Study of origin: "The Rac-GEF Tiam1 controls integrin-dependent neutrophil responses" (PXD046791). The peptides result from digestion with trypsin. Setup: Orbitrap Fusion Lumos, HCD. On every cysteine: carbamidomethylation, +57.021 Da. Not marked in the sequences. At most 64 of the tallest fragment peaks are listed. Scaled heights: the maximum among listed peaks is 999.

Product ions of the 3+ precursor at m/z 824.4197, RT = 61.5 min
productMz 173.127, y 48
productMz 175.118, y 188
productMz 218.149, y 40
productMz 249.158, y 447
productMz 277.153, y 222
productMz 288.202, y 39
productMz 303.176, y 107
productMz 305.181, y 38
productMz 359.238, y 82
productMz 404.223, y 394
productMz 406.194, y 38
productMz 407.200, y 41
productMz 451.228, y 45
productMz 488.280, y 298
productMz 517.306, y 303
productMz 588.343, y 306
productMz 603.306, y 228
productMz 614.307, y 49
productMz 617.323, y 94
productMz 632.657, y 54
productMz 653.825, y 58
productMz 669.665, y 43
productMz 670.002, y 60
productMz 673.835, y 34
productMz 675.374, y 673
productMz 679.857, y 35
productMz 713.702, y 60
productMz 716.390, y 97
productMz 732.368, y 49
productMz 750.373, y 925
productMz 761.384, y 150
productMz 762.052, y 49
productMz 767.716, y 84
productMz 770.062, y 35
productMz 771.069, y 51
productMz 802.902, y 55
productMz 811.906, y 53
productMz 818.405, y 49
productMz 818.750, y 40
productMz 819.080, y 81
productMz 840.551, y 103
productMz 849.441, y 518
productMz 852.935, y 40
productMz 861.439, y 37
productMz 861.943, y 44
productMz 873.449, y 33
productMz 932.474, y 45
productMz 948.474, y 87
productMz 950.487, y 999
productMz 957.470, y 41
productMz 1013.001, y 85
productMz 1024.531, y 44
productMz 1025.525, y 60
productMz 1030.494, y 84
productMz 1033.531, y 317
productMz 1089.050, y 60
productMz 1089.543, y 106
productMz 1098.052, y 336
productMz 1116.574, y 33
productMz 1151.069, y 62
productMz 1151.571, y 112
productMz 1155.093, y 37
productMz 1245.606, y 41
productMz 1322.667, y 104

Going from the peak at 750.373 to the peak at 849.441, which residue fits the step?
The spacing of 99.068 matches valine (V), whose residue mass is 99.068.

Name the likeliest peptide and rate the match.
YLECSALTQ(deam)RGLKTVFDEAIR, probability 0.85 / none of these, probability 0.15

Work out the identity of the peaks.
[(175.118, "y1"), (249.158, "a2"), (277.153, "b2"), (288.202, "y2"), (359.238, "y3"), (406.194, "b3"), (488.280, "y4"), (603.306, "y5"), (732.368, "y6-H2O"), (750.373, "y6"), (761.384, "b13++"), (770.062, "y20+++"), (802.902, "b14-H2O++"), (811.906, "b14++"), (818.750, "prec-NH3+++"), (819.080, "prec-NH3+++ isotope"), (849.441, "y7"), (852.935, "b15-NH3++"), (861.439, "b15++"), (861.943, "b15++ isotope"), (932.474, "y8-H2O"), (950.487, "y8"), (1024.531, "y18-H2O++"), (1033.531, "y18++"), (1089.050, "y19-H2O++"), (1089.543, "y19-NH3++"), (1098.052, "y19++")]